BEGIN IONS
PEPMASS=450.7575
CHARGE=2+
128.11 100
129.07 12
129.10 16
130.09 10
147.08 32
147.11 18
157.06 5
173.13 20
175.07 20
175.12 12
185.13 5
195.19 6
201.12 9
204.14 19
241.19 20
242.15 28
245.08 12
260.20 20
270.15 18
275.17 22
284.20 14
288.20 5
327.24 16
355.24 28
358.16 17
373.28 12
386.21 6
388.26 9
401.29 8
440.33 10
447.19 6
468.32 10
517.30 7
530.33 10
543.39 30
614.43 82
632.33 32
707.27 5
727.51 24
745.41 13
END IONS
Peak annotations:
147.11  y1 +K
204.14  y2 +G
275.17  y3 +A
388.26  y4 +L
517.30  y5 +E
632.33  y6 +D
745.41  y7 +L
129.10  y1-H2O
130.09  y1-NH3
128.11  a1
241.19  a2
242.15  int. LAG
358.16  int. LDE
Ranked matches: {"[+42.0106]-LLDELAGK": 0.90}
PTMs: acetylation on the N-terminus | Calculated mass: 899.4964 Da | Share of listed intensity explained: 42% | Cleavages seen: 7 of 7 | Protein match: Laminin subunit beta-1 (LAMB1, P07942) | Protein's organism: Homo sapiens | Measured neutral mass: 899.500 Da | Order not fixed by the main ion series: none

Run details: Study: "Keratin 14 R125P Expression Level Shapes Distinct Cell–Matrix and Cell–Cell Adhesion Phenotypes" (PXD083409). The biological material was derived from Homo sapiens. The sample: material: integrin adhesion complexes from keratinocytes; time: 72 h culture; extract: DTBP-crosslinked integrin adhesion complex isolation, in-gel trypsin digestion. Digestion: trypsin. The experiment used Q Exactive HF as its mass spectrometer.